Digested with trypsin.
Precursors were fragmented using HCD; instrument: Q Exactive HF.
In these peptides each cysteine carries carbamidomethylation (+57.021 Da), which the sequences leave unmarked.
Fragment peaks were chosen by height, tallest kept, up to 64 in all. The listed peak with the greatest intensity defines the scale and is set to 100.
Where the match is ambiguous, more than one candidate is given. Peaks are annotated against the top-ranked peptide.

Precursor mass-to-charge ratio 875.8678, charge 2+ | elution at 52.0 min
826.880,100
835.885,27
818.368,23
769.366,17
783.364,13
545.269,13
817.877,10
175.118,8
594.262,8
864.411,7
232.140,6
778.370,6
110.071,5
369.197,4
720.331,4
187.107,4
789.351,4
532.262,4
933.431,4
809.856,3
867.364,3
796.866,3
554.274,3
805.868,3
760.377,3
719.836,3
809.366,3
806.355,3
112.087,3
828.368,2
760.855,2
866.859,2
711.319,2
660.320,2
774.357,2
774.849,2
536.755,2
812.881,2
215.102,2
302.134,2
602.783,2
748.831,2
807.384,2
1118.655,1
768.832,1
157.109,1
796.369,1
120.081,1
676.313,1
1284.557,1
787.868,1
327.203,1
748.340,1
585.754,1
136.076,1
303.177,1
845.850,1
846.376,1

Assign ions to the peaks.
{"175.12": "y1", "232.14": "y2", "369.20": "y3", "532.26": "y4", "660.32": "y5", "807.38": "y6", "864.41": "y7", "594.26": "y9^2", "215.10": "b2", "302.13": "b3", "720.33": "b6", "157.11": "y1-H2O", "933.43": "y8-H3PO4", "545.27": "y9-H3PO4^2", "602.78": "y10-H3PO4^2", "676.31": "y11-H3PO4^2", "719.84": "y12-H3PO4^2", "769.37": "y13-H3PO4^2", "789.35": "b7-H3PO4", "846.38": "b8-H3PO4", "1284.56": "b11-H3PO4", "711.32": "b12-H3PO4^2", "187.11": "a2", "826.88": "prec-H3PO4^2", "866.86": "prec-H2O^2", "867.36": "prec-NH3^2", "110.07": "imm. H", "112.09": "imm. R-NH3", "120.08": "imm. F", "136.08": "imm. Y"}

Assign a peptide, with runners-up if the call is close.
DVSFDRS[Phospho]GFQYHGR (prob. 99%)

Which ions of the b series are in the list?
b2, b3 and b6.

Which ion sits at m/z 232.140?
m/z 232.140 is due to y2, that is, the last 2 residues (GR), charge 1+.

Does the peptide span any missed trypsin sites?
1, after R6.

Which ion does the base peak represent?
The ion at m/z 826.880 is prec-H3PO4^2, corresponding to the whole peptide after loss of phosphoric acid.